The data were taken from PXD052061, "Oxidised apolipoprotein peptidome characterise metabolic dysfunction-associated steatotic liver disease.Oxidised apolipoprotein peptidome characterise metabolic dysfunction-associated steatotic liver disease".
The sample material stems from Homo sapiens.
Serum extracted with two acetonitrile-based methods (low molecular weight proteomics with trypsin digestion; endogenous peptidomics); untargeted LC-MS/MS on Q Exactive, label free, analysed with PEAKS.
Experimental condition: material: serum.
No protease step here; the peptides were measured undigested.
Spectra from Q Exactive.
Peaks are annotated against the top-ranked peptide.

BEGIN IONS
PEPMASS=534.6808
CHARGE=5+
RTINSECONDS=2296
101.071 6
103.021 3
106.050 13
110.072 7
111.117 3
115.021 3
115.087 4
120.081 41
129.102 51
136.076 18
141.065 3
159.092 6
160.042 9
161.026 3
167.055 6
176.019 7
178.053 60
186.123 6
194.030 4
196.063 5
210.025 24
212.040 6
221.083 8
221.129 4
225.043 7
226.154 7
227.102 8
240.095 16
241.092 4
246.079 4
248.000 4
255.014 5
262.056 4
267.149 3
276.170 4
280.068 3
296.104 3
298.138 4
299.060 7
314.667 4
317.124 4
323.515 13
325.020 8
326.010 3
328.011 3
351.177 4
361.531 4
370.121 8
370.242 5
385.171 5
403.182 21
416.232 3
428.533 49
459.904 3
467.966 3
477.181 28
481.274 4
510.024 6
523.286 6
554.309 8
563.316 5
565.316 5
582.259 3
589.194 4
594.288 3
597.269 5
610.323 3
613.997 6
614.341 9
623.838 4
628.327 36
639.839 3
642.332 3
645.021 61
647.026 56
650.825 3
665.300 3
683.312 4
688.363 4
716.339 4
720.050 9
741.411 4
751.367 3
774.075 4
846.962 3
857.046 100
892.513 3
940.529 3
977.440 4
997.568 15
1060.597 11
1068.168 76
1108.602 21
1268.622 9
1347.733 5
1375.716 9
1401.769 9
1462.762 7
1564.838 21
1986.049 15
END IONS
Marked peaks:
mz,ion
120.081,F immonium
628.327,y(6)
403.182,y(4)
1108.602,y(11)-NH3
1564.838,y(14)
136.076,Y immonium
997.568,y(10)
106.050,y(1)
1401.769,y(13)
1268.622,b(11)
554.309,y(11)-H2O++
110.072,H immonium
186.123,a(2)
101.071,Q immonium
613.997,y(16)+++
523.286,int PKPEA
563.316,y(11)++
370.242,int GAKI
385.171,y(4)-H2O
351.177,b(3)
716.339,b(12)++
314.667,y(6)++
741.411,y(7)
298.138,int PEA
977.440,b(9)
683.312,b(7)
610.323,y(6)-H2O
846.962,y(15)++
665.300,b(7)-H2O
582.259,b(6)
940.529,y(9)
Rank 1: NVHSGSTFFKYYLQGAKIPKPEAS
Reliability: 0.99
Not ruled out: nothing close
PTMs: none; Mass error: +1.0 ppm; Backbone bonds with an ion: 15 of 23; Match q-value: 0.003; Source protein: Inter-alpha-trypsin inhibitor heavy chain H4 (ITIH4, Q14624); Position in protein: 617-640; Neutral mass: 2668.368 Da